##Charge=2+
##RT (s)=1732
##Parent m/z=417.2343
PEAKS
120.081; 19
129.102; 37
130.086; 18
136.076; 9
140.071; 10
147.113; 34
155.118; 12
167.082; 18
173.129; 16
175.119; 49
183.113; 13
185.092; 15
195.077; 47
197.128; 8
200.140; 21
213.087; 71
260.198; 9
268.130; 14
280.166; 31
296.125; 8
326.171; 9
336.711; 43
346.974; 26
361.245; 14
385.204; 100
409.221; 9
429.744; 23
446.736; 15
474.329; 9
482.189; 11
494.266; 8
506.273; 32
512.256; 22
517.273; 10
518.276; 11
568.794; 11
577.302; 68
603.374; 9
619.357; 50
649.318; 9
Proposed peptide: ETLTELK - likely, 65% or TLTEEIK - unlikely, 30%
The evidence is split between these peptides.
Observed mass: 832.454 Da
Ion assignments for the first candidate:
213.087: b(2)-H2O
129.102: y(1)-H2O
147.113: y(1)
130.086: y(1)-NH3
260.198: y(2)
603.374: y(5)
326.171: b(3)-H2O

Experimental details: The sample derives from Dicentrarchus labrax. Conditions of this sample: material: blood serum. The sample was digested using trypsin. Data were collected on Orbitrap Exploris 480.